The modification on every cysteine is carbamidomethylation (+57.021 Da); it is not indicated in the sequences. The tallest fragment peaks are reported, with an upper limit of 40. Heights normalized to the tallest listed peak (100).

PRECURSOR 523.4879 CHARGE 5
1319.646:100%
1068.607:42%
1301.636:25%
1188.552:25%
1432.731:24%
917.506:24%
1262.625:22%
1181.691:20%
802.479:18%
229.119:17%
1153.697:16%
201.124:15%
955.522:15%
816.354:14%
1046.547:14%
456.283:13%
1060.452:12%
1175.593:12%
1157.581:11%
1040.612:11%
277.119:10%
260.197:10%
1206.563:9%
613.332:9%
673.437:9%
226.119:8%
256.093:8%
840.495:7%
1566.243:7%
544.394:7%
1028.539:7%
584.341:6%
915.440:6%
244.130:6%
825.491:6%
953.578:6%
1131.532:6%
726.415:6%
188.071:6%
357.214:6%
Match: IDKVGAKINELIGSEEDEERKKL
Certainty: 99%
Modified residues: none
Calculated mass: 2612.4021 Da
Precursor mass error: +0.4 ppm
Explained intensity: 73%
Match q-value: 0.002
Source protein: Mitochondrial import receptor subunit tomm-70 (tomm-70, Q02335)
Residues: 274-296
Residues the ladder does not order: I1-D2, G5-A6, K7-E10, R20-K21, K22-L23
Explained peaks:
a(2)	201.124
b(2)	229.119
int. DK	244.130
y(2)	260.197
b(3)	357.214
b(4)	456.283
y(4)	544.394
b(6)	584.341
y(5)	673.437
y(6)	802.479
y(7)	917.506
y(8)-H2O	1028.539
a(10)	1040.612
y(8)	1046.547
b(10)	1068.607
a(11)	1153.697
y(9)-H2O	1157.581
y(9)	1175.593
b(11)	1181.691
y(10)	1262.625
y(11)-H2O	1301.636
y(11)	1319.646
y(12)	1432.731

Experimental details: Sample origin: Caenorhabditis elegans. The sample: strain: syp-4::ha(ie29); gfp::cosa-1(meIs8); genotype: HA-tagged SYP-4, GFP-tagged COSA-1; material: meiotic nuclei from germline; time: young adult (48 hours after L1); medium: peptone-enriched nematode growth medium with E. coli OP50; treatment: bait: anti-HA antibody (SYP-4::HA); extract: anti-HA immunoprecipitation, in-gel digestion. The protease here was chymotrypsin.